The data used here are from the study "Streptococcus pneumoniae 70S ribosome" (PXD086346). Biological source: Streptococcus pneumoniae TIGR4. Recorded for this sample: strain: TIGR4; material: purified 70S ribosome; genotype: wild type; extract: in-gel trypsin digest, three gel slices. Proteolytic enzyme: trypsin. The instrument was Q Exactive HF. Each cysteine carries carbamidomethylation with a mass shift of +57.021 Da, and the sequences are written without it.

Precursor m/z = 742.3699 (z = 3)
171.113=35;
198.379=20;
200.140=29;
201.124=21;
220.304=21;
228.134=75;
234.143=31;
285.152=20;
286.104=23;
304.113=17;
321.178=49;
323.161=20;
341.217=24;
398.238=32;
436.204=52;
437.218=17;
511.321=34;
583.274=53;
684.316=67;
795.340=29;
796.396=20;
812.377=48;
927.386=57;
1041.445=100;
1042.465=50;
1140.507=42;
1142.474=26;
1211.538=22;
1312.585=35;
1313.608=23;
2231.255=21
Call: GILNISDTVTAVNDQTFDSSK, 0.99
PTMs: none
Bond coverage: 13 of 20
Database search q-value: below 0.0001
Protein match: endopeptidase La (SP_1967, A0A0H2URQ4)
Location: 144-164
Protein's organism: Streptococcus pneumoniae
Neutral mass: 2224.088 Da
Order not fixed by the main ion series: G1-I2, L3-N4, S6-V9, N13-D14, S20-K21
Fragment assignments: 171.113 b2, 200.140 int(LN-28), 201.124 int(IS), 228.134 int(LN), 234.143 y2, 285.152 int(AVN), 286.104 int(SDT-18), 304.113 int(SDT), 321.178 y3, 341.217 int(ILN), 398.238 b4, 436.204 y4, 511.321 b5, 583.274 y5, 684.316 y6, 795.340 y7-17, 812.377 y7, 1041.445 y9, 1140.507 y10, 1211.538 y11, 1312.585 y12